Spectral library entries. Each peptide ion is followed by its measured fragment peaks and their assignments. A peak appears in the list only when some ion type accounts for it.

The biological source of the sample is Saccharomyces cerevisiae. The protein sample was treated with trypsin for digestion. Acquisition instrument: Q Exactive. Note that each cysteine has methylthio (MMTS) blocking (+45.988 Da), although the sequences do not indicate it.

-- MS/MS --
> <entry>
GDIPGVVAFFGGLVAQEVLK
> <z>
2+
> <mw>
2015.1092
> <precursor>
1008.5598
#         peak_mz   Abund     annotation
1         1378.768  100       y13
2         1013.594  88        y10
3         254.149   87        internal PGV
4         1160.661  84        y11
5         1307.731  74        y12
6         1477.836  66        y14
7         353.217   51        internal PGVV
8         687.402   45        y6
9         155.081   39        internal PG
10        424.254   38        internal PGVVA
11        956.572   25        y9
12        571.322   24        internal PGVVAF
13        786.470   24        y7
14        616.364   18        y5
15        488.305   16        y4
16        1730.984  16        y17
17        865.992   15        y17^2
18        539.279   14        b6
19        147.112   13        y1
20        511.284   12        a6
21        709.387   11        b8
22        359.264   11        y3
23        428.211   10        internal VAQE
24        260.195   9         y2
25        899.551   8         y8
26        599.338   8         y5-NH3
27        856.450   8         b9
28        286.138   8         b3
29        1633.937  8         y16
30        383.190   6         b4
31        329.146   6         internal AQE
Match probability: 99%

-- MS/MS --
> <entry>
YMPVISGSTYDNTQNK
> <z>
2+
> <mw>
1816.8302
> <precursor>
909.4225
#         peak_mz   Abund     annotation
1         197.128   100       internal PV
2         169.133   83        internal PV-CO
3         1214.522  74        b11
4         1327.596  45        y12
5         267.116   44        a2
6         1127.486  38        y10
7         310.211   32        internal PVI
8         1523.731  27        y14
9         604.299   24        y5
10        295.110   11        b2
11        1070.461  10        y9
12        882.390   10        y7
13        719.330   10        y6
14        1197.500  10        y11-NH3
15        1309.586  8         y12-H2O
16        129.102   7         y1-H2O
17        136.075   7         Imm-Y
18        983.447   7         y8
19        261.155   7         y2
20        328.167   6         internal MPV
Match probability: 99%

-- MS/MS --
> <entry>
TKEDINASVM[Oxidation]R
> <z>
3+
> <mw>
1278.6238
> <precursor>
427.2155
#         peak_mz   Abund     annotation
1         444.255   100       y4-CH4SO
2         508.253   99        y4
3         421.222   80        y3
4         357.223   75        y3-CH4SO
5         322.155   74        y2
6         515.291   72        y5-CH4SO
7         175.118   66        y1
8         579.291   49        y5
9         474.219   44        b4
10        258.157   40        y2-CH4SO
11        230.149   30        b2
12        587.302   22        b5
13        701.344   21        b6
14        629.336   12        y6-CH4SO
15        158.092   11        y1-NH3
Match probability: 99%

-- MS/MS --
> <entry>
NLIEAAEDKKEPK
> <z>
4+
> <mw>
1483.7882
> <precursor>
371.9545
#         peak_mz   Abund     annotation
1         129.102   100       y1-H2O
2         244.165   66        y2
3         200.138   45        a2
4         147.112   30        y1
5         226.154   24        y2-H2O
6         428.232   19        y7-H2O^2
7         130.086   19        y1-NH3
8         228.134   18        b2
9         508.274   16        y9^2
10        472.755   16        y8^2
11        341.217   14        b3
12        355.194   14        y3-H2O
13        563.787   12        y10-H2O^2
14        437.239   11        y7^2
15        315.201   11        y5^2
16        463.747   9         y8-H2O^2
17        572.793   7         y10^2
Match probability: 99%